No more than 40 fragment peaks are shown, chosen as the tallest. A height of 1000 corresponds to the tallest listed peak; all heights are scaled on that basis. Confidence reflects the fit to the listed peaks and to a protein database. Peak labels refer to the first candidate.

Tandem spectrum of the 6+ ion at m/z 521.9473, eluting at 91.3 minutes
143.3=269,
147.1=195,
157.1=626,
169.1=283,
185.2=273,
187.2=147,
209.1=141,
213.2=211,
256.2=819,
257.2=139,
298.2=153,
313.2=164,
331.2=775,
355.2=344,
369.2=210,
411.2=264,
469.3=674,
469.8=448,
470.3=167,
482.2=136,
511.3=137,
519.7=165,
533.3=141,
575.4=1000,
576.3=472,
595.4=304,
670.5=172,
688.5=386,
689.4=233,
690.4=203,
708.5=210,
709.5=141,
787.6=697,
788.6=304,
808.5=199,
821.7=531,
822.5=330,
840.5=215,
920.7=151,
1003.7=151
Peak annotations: y1 +K (147.1) | y5 (533.3) | y6 +H (670.5) | y8 +AV (840.5) | y9^2+ +P (469.3) | b5 (595.4) | b5^2+ (298.2) | b6 +L (708.5) | b7 +L (821.7) | b7^2+ (411.2) | b8 +V (920.7) | b9^2+ +T (511.3) | b14^2+ (808.5) | b9-H2O (1003.7) | a1 (143.3) | a2 (256.2) | b7 M+1 (822.5)
Peptide: (cam)-LLSHSLLVTLAC(cam)HLPNDFTPAVHASLDK
Reliability: outside chance
Other candidates: LLSH(cam)SLLVTLAC(cam)HLPNDFTPAVHASLDK (outside chance)
The doubt is over which residue is modified.

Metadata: enzyme=trypsin. These are HCD spectra. The fragment scans are low resolution (about ±0.5 m/z).